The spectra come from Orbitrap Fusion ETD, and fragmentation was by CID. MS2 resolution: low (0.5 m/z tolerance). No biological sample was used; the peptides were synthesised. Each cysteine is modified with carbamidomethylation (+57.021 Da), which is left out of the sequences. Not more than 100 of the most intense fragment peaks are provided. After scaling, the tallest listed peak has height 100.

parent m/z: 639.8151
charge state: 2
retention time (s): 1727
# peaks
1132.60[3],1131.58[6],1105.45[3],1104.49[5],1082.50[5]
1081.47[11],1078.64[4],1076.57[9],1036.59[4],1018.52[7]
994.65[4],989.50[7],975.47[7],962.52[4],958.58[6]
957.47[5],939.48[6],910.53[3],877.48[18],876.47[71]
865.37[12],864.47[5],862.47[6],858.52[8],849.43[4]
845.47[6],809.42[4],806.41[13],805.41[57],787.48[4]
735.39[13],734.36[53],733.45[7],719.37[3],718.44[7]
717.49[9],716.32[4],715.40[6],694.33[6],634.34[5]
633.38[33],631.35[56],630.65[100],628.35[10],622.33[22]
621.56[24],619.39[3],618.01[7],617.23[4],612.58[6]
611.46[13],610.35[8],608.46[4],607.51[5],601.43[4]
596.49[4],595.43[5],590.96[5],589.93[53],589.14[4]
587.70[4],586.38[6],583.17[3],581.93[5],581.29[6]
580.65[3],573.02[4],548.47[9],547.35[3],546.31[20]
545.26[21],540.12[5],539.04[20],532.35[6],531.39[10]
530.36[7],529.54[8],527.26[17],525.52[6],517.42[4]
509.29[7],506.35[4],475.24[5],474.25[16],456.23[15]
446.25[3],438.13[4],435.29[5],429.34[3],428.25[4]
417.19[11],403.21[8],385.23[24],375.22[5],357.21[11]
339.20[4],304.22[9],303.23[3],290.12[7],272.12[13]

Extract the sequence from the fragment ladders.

Precursor (2+) at m/z 639.8151: neutral mass 1277.616 Da.

y series, C-terminal residue first, counted from water plus a proton (19.018):
y2 304.22: +285.20 = possibly E + R, or V + W
y3 417.19: +112.97 = L/I
y4 546.31: +129.12 = E
y5 633.38: +87.07 = S
y6 734.36: +100.98 = T
y7 805.41: +71.05 = A
y8 876.47: +71.06 = A
y9 989.50: +113.03 = L/I
y10 1076.57: +87.07 = S
From the final y ion to the full peptide (MH+): 202.05 = possibly A + M, or D + S, or T + T

b series read N-terminus first; origin at a proton (1.007):
b? 290.12: +289.11 = possibly C(+57.02) + E
b? 403.21: +113.09 = L/I
b? 474.25: +71.04 = A
b? 545.26: +71.01 = A
b? 733.45: +188.19 = possibly G + M, or S + T
b? 862.47: +129.02 = E
b? 975.47: +113.00 = L/I
b? 1104.49: +129.02 = E
Gap from the last b ion to MH+ - H2O: 156.12 = R

What the steps support is {202.05}SLAATSELER; they leave the rest open. I and L are not distinguished.

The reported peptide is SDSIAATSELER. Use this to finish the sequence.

Gap 202.05 -> SD (202.059)
Calculated mass 1277.610 Da; observed 1277.616 Da.

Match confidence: very high
Fragment matches: 304.22 [y_2], 417.19 [y_3], 546.31 [y_4], 633.38 [y_5], 734.36 [y_6], 805.41 [y_7], 876.47 [y_8], 989.50 [y_9], 1076.57 [y_10], 539.04 [y_10++], 290.12 [b_3], 403.21 [b_4], 474.25 [b_5], 545.26 [b_6], 733.45 [b_8], 862.47 [b_9], 975.47 [b_10], 1104.49 [b_11], 787.48 [y_7-H2O], 858.52 [y_8-H2O], 272.12 [b_3-H2O], 385.23 [b_4-H2O], 456.23 [b_5-H2O], 527.26 [b_6-H2O], 628.35 [b_7-H2O], 715.40 [b_8-H2O], 957.47 [b_10-H2O], 375.22 [a_4], 446.25 [a_5], 630.65 [precursor-H2O++], 475.24 [b_5 13C], 547.35 [y_4 13C], 634.34 [y_5 13C], 735.39 [y_6 13C], 806.41 [y_7 13C], 877.48 [y_8 13C], 1105.45 [b_11 13C]